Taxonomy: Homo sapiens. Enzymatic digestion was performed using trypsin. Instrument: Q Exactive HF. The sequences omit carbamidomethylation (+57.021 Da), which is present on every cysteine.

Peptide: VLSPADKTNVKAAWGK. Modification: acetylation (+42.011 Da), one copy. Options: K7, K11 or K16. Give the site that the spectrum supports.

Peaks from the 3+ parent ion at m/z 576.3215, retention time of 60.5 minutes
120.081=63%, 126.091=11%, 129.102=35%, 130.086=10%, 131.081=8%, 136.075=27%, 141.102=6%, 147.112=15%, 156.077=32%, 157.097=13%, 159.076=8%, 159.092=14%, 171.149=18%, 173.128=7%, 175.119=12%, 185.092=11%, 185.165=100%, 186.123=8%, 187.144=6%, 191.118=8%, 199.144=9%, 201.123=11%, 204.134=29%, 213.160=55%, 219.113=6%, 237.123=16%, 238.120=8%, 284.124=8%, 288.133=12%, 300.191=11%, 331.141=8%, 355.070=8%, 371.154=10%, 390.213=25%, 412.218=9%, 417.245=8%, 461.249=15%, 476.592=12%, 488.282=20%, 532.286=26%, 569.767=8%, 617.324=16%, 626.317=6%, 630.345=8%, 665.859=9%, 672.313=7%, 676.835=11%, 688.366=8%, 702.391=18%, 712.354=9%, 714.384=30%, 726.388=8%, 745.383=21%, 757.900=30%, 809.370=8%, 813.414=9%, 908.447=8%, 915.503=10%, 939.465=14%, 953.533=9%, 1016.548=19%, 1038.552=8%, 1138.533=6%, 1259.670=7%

Evidence: y6 at 702.391, y8 at 915.503 and y9 at 1016.548. Fits K11. Does not fit K7. A modification at K11 accounts for y2 at 204.134, y3 at 390.213 and y5 at 532.286, whereas one at K16 does not. The site of modification is K11; the peptide is VLSPADKTNVK[Acetyl]AAWGK.

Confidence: strong
Annotation: 185.165 -> a2 | 213.160 -> b2 | 129.102 -> y1-H2O | 714.384 -> y13++ | 757.900 -> y14++ | 204.134 -> y2 | 532.286 -> y5 | 390.213 -> y3 | 1016.548 -> y9 | 702.391 -> y6 | 147.112 -> y1 | 461.249 -> y4 | 159.092 -> W immonium | 157.097 -> SP-CO internal | 476.592 -> y13+++ | 300.191 -> b3 | 201.123 -> LS internal | 185.092 -> SP internal | 126.091 -> K(ac)-NH3 immonium | 130.086 -> y1-NH3 | 915.503 -> y8 | 371.154 -> SPAD internal | 665.859 -> y12++ | 412.218 -> PADK internal | 186.123 -> y2-H2O | 284.124 -> PAD internal | 630.345 -> y11++ | 173.128 -> LS-CO internal | 1259.670 -> y11